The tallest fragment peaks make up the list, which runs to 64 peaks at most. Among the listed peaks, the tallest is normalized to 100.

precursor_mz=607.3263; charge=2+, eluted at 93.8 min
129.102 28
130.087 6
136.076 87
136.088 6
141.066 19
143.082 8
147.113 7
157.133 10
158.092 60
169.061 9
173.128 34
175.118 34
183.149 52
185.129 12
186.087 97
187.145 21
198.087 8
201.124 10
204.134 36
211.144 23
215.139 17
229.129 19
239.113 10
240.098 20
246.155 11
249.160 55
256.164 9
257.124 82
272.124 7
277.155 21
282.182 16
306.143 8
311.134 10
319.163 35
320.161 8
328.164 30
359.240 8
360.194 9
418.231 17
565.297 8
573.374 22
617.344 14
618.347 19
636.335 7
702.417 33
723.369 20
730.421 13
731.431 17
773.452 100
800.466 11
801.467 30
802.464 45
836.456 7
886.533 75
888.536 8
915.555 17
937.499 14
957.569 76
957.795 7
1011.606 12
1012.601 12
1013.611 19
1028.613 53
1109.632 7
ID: LYTLSAFVN(deam)GK (0.99)
Molecular formula: C57H88N12O17; Precursor error: -0.8 ppm; Bonds covered: 9 of 10; From protein: Outer membrane cobalamin receptor, TonB dependent(BtuB) (btuB, Q1LJL4); Residues: 358-368; Species: Cupriavidus metallidurans; Precursor neutral mass: 1212.638 Da
Annotated peaks: [(147.113, "y1"), (204.134, "y2"), (319.163, "y3"), (418.231, "y4"), (565.297, "y5"), (636.335, "y6"), (723.369, "y7"), (836.456, "y8"), (937.499, "y9"), (277.155, "b2"), (129.102, "y1-H2O"), (130.087, "y1-NH3"), (360.194, "b3-H2O"), (249.160, "a2"), (272.124, "int(VN(deam)G)"), (306.143, "int(SAF)"), (136.076, "imm. Y")]

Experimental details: The biological material was derived from Cupriavidus metallidurans CH34. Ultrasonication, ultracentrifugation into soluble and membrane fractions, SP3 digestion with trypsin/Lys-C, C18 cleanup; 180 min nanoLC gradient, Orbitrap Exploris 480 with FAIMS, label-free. The sample: medium: Tris-buffered mineral salt medium with sodium gluconate. Protease: trypsin. Tandem mass spectra were obtained on Orbitrap Exploris 480 by means of HCD fragmentation.